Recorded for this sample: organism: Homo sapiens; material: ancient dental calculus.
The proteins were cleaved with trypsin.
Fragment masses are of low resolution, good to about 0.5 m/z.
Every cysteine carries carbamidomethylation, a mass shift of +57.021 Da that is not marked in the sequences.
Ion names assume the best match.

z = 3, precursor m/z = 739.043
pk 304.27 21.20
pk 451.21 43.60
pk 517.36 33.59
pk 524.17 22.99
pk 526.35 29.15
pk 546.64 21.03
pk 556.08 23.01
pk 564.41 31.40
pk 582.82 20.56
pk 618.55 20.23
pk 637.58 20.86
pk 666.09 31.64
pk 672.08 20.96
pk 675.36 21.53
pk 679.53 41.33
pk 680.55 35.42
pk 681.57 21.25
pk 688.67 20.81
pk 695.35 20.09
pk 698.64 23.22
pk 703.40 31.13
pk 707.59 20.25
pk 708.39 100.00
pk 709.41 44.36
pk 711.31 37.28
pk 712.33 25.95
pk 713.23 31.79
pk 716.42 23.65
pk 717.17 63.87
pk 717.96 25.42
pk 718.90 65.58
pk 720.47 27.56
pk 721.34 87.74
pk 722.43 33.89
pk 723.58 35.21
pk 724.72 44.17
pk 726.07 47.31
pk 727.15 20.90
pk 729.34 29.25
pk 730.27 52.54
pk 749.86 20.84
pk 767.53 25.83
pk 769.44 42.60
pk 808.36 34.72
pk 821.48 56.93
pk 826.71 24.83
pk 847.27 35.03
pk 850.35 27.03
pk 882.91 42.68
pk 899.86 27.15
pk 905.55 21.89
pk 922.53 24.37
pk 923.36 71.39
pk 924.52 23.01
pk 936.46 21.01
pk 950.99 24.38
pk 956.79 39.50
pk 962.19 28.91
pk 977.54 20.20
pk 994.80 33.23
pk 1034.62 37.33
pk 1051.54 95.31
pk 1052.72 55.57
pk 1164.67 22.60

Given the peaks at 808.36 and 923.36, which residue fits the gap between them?
With a residue mass of 115.03, aspartate (D) matches the gap of 115.00.

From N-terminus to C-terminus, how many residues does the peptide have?
The peptide is 19 residues long.

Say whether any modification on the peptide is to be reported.
Yep: oxidation on M17.

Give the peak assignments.
708.39: b7; 1051.54: y8 or b10; 923.36: y7; 821.48: b8; 709.41: b7 isotope; 451.21: y3; 882.91: b16^2+; 956.79: b17^2+; 808.36: y6; 517.36: b10-H2O^2+; 564.41: y4; 526.35: b10^2+ or y8^2+; 826.71: b15^2+; 922.53: b9; 924.52: y7 isotope; 524.17: b5; 1164.67: b11; 304.27: y2; 582.82: y9^2+ or b11^2+; 695.35: b13-H2O^2+

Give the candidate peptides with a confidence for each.
APLLEAIITELQDEDLM(+15.99)ER (99%)

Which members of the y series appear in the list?
y2, y3, y4, y6 and y7.

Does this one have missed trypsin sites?
Count: 0.

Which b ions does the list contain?
b5, b7, b8, b9, b11, b15, b16 and b17.

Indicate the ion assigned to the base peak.
m/z 708.39 is due to b7, that is, the first 7 residues (APLLEAI), charge 1+.